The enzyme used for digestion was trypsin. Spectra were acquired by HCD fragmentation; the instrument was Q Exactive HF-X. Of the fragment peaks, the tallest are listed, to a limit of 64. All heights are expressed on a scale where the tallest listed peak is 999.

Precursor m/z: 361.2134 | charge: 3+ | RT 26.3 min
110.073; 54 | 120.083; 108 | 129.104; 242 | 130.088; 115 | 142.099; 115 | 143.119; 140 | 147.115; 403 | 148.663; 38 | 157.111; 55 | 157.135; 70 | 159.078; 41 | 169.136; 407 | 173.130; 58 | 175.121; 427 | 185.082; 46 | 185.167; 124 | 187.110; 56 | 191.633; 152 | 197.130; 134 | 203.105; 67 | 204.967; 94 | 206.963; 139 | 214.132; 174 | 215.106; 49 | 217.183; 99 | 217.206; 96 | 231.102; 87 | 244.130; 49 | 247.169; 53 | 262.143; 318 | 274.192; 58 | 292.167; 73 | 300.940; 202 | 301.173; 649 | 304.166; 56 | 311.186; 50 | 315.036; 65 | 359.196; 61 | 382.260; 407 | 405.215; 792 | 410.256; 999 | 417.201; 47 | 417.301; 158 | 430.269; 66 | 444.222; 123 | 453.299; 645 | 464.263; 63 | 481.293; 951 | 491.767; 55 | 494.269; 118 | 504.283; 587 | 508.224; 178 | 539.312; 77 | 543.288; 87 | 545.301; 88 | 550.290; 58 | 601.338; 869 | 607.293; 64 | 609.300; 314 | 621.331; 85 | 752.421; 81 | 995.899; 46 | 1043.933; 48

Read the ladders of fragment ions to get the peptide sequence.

The precursor is at m/z 361.2134, its charge is 3+, and its neutral mass is 1080.618 Da.

Take water plus a proton (19.018) as the start and read the y series from the C-terminus:
y1 175.121: +156.103 = R
y2 304.166: +129.045 = E
y3 405.215: +101.049 = T
y4 504.283: +99.068 = V
y5 601.338: +97.055 = P
Step from the last y ion to MH+: 480.29 = residues not identified by this step

Take a proton (1.007) as the start and read the b series from the N-terminus:
b2 214.132: +213.125 = a gap (could be G + R, or N + V, in either order)
b3 311.186: +97.054 = P
b4 410.256: +99.070 = V
b5 481.293: +71.037 = A

Putting the steps together: <213.125>PVAPVTER. This is not a full sequence.

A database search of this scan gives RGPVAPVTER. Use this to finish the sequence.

213.125 Da is RG, whose residues add up to 213.123.
Total: 1080.604 Da calculated, 1080.618 Da from the precursor.

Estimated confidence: 0.99
Ion assignments: 410.256 b(4) | 481.293 b(5) | 601.338 y(5) | 405.215 y(3) | 301.173 y(5)++ | 453.299 a(5) | 504.283 y(4) | 175.121 y(1) | 382.260 a(4) | 169.136 internal PV-CO | 214.132 b(2) | 197.130 internal PV | 231.102 internal TE | 292.167 y(5)-H2O++ | 203.105 internal TE-CO | 464.263 b(5)-NH3 | 304.166 y(2) | 157.111 y(1)-H2O | 311.186 b(3) | 244.130 y(4)-NH3++